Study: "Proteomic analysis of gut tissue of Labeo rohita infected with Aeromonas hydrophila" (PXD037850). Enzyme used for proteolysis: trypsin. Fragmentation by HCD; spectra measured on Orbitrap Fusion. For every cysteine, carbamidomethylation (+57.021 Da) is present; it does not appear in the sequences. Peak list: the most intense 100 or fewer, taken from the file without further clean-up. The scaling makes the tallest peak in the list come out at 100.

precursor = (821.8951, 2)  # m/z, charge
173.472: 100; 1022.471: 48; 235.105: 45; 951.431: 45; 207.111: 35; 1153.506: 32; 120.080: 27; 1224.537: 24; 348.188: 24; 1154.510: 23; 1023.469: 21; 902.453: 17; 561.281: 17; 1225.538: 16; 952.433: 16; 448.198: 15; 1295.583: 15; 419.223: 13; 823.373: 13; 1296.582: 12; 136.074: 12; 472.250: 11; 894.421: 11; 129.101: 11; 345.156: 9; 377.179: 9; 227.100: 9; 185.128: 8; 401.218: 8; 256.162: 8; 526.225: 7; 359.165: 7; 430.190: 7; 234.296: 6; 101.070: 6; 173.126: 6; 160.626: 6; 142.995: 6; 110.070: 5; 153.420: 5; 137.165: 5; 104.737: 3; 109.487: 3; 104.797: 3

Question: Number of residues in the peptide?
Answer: Its length is 16 residues.

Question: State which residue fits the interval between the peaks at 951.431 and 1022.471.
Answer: The gap amounts to 71.040; the matching residue is alanine (A) at residue mass 71.037.

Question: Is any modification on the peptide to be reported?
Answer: None.

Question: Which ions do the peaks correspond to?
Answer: y4 (448.198), y5 +L (561.281), y8 +AFD (894.421), y9 +G (951.431), y10 +A (1022.471), y11 +M (1153.506), y12 +A (1224.537), y13 +A (1295.583), b2 +SF (235.105), b3 +I (348.188), b4 +A (419.223), y1-18 (129.101), y4-18 (430.190), b4-18 (401.218), b5-18 (472.250), a2 (207.111), internal IA (185.128), internal IAA (256.162), internal AAMA (345.156), immonium F (120.080), y9 isotope (952.433), y10 isotope (1023.469), y11 isotope (1154.510), y12 isotope (1225.538), y13 isotope (1296.582)

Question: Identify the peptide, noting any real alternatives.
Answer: SFIAAMAGAFDLGEDK
Confidence in the match: confident

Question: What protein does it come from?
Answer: Collagen alpha-1(XII) chain (ROHU_016329, A0A498NK49), residues 1207 to 1222 (shared; other genes: 1).

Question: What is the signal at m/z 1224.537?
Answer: You are looking at y12 at m/z 1224.537, which corresponds to the last 12 residues (AMAGAFDLGEDK), charge 1+.

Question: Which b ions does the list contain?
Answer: b2, b3 and b4.

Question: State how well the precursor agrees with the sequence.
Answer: The m/z should be 821.8927 in theory, so the error is +2.9 ppm.